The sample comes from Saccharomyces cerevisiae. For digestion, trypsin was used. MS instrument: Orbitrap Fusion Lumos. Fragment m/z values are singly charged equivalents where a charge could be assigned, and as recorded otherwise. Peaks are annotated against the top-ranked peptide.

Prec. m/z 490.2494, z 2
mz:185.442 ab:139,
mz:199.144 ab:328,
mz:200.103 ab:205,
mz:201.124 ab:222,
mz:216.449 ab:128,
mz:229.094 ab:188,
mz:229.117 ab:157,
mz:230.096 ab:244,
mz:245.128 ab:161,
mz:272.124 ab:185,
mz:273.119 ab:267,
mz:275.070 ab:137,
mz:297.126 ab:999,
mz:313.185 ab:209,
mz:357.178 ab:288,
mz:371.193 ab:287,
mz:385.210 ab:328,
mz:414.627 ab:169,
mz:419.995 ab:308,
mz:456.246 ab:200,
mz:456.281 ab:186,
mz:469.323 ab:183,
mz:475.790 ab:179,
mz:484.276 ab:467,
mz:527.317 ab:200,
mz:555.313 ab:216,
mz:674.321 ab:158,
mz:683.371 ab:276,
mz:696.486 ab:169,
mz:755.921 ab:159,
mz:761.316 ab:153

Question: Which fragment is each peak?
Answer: 297.126 is y2; 484.276 is b5; 385.210 is VGDL internal; 199.144 is b2; 357.178 is GDLA internal; 371.193 is b4; 683.371 is b7; 555.313 is b6; 313.185 is LAQ internal; 527.317 is a6; 456.281 is a5; 272.124 is VGD internal

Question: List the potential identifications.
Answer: VVGDLAQFM
Conf.: very strong

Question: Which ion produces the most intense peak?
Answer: The ion y2 accounts for m/z 297.126: the last 2 residues (FM), charge 1+.

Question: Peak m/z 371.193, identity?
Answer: The peak at m/z 371.193 belongs to b4, i.e. the first 4 residues (VVGD), charge 1+.

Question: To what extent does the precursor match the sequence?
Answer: Theoretical m/z = 490.2495, thus error = -0.2 ppm.